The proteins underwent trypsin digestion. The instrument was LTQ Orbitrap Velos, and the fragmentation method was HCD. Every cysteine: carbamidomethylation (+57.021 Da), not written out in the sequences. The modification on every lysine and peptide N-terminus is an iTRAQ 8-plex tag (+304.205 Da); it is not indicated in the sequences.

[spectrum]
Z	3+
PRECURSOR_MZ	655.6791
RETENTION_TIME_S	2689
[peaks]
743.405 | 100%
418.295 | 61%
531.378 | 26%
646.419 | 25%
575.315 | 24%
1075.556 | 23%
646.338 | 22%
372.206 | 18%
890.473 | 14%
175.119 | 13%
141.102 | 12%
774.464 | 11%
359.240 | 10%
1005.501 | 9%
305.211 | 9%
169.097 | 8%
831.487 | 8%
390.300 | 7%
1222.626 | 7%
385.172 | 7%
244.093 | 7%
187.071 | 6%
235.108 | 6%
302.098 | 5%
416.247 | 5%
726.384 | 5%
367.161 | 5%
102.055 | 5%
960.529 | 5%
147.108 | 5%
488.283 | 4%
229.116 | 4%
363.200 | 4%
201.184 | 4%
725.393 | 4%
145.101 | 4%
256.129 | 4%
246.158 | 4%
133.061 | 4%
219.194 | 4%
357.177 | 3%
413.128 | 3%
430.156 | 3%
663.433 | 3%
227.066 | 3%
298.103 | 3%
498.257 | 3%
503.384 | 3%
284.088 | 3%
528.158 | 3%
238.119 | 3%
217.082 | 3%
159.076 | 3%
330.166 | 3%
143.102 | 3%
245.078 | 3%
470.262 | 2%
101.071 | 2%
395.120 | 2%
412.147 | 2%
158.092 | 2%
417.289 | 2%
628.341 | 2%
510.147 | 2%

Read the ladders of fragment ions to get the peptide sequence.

The 3+ precursor ion, m/z 655.6791, has neutral mass 1964.015 Da.

y series, read from the C-terminus, starting from water plus a proton (19.018):
y1 175.119: +156.101 = R
y2 246.158: +71.039 = A
y3 359.240: +113.082 = L/I
y4 488.283: +129.043 = E
y5 575.315: +87.032 = S
y7 743.405: +168.090 = tentatively A + P, order unknown
y8 890.473: +147.068 = F
y9 1005.501: +115.028 = D
Between the last y ion and the whole peptide (MH+): 959.52 = a gap, not read here

b series (read from the N-terminus; start 1.007, a proton):
b1 418.295: +417.288 = L/I with the terminal +304.21
b2 531.378: +113.083 = L/I
b4 774.464: +243.086 = tentatively D + Q, or E + N, or G + W, order unknown
b5 831.487: +57.023 = G
b6 960.529: +129.042 = E
b7 1075.556: +115.027 = D
b8 1222.626: +147.070 = F

Result: LL<243.086>GEDF<168.090>SELAR, incomplete where a mass is shown. L stands for leucine or isoleucine, which have the same mass.

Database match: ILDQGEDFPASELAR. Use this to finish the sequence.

243.086: DQ, 243.086 by calculation
168.090: PA, 168.090 by calculation
Whole peptide: calculated 1964.016 Da, measured 1964.015.

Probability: 0.99
Assigned peaks:
743.405,y7
418.295,b1
531.378,b2
575.315,y5
1075.556,b7
372.206,y7++
890.473,y8
175.119,y1
141.102,internal-PA-CO
774.464,b4
359.240,y3
1005.501,y9
305.211,intact tag
169.097,internal-PA
831.487,b5
390.300,a1
1222.626,b8
385.172,internal-PASE
244.093,internal-DQ
187.071,internal-GE
302.098,internal-GED
726.384,y7-NH3
102.055,imm E
960.529,b6
488.283,y4
229.116,internal-LD
363.200,y7-H2O++
725.393,y7-H2O
256.129,internal-PAS
246.158,y2
357.177,internal-LDQ
430.156,internal-DQGE
227.066,internal-ED-H2O
498.257,internal-PASEL
503.384,a2
284.088,internal-GED-H2O
238.119,internal-PAS-H2O
217.082,internal-SE
159.076,internal-AS
330.166,internal-SEL
245.078,internal-ED
101.071,imm Q
158.092,y1-NH3
628.341,y6-H2O